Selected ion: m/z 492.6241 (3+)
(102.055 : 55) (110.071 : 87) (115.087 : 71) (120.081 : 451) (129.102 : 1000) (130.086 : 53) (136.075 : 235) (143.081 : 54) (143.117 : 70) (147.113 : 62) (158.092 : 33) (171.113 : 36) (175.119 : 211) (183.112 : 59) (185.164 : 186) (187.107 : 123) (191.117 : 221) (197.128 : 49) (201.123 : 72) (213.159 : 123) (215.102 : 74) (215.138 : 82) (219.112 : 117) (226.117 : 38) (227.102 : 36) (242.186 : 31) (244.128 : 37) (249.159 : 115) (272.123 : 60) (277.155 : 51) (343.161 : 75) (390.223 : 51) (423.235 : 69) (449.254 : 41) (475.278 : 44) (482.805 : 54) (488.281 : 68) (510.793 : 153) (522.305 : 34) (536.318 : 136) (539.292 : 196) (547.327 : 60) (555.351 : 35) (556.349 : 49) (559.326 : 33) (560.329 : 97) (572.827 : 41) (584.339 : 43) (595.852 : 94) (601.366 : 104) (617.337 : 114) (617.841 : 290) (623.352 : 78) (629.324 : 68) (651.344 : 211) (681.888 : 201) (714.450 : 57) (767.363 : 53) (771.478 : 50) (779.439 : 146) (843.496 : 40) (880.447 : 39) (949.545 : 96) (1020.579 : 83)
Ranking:
* IKDVAGIKDIFTR [very high]
Modified residues: none; Formula: C67H114N18O19; Theoretical neutral mass: 1474.8508 Da; Error: -0.2 ppm; Explained intensity: 35%; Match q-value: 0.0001; Precursor neutral mass: 1474.850 Da
Ion assignments: 120.081 Imm-F, 158.092 y1-NH3, 175.119 y1, 242.186 b2, 343.161 int. DVAG, 390.223 y6++, 423.235 y3, 475.278 y8++, 510.793 y9++, 536.318 y4, 560.329 y10++, 584.339 b6, 617.841 y11++, 651.344 y5, 681.888 y12++, 779.439 y6, 949.545 y8, 1020.579 y9

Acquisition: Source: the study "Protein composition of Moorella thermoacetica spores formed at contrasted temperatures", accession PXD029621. Sample organism: Moorella thermoacetica ATCC 39073. The sample: strain: ATCC 39073; material: spores; treatment: sporulation at 55 °C; medium: meat liver agar; extract: total spore protein extract. Protein cleavage by trypsin. Acquisition: HCD on Exactive Plus.